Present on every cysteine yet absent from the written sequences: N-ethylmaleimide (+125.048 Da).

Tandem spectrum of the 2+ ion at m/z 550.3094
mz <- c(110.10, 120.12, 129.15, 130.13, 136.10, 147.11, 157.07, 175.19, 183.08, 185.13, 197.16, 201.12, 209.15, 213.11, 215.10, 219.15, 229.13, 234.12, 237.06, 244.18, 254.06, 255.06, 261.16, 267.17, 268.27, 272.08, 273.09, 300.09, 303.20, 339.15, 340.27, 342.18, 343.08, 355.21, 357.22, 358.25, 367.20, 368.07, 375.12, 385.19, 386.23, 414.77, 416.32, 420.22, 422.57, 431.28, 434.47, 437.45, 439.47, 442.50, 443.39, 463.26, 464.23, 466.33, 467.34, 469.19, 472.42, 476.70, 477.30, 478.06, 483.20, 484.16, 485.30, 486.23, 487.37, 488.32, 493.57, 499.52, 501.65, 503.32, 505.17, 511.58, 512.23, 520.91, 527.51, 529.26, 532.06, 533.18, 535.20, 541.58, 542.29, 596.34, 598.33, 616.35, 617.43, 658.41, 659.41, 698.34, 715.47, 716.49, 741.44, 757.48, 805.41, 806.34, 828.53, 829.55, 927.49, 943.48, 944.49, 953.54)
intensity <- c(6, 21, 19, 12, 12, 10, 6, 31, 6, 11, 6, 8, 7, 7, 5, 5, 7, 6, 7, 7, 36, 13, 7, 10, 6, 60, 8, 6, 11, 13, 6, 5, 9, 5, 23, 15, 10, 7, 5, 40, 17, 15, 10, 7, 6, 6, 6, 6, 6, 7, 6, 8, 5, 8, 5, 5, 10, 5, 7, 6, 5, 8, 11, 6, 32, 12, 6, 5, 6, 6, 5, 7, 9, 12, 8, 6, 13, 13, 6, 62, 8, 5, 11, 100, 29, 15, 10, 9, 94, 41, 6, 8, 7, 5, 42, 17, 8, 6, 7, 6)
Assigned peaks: [(175.19, "y1"), (303.20, "y2"), (416.32, "y3"), (487.37, "y4"), (616.35, "y5"), (715.47, "y6"), (828.53, "y7"), (414.77, "y7++"), (943.48, "y8"), (472.42, "y8++"), (157.07, "b1"), (272.08, "b2"), (385.19, "b3"), (484.16, "b4"), (254.06, "b2-H2O"), (367.20, "b3-H2O"), (466.33, "b4-H2O"), (596.34, "b5-NH3"), (129.15, "a1"), (357.22, "a3"), (541.58, "precursor-H2O++"), (488.32, "y4 iso1"), (617.43, "y5 iso1"), (716.49, "y6 iso1"), (829.55, "y7 iso1")]
Proposed sequence: (ac)-NDLVEALKR (70%)
Observed mass: 1098.604 Da

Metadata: The study covers Homo sapiens and Mus musculus. Recorded for this sample: extract: in-gel tryptic digest. enzyme=trypsin. These are HCD spectra acquired on Orbitrap Fusion Lumos. Low-resolution MS/MS; allow 0.5 m/z on fragment masses.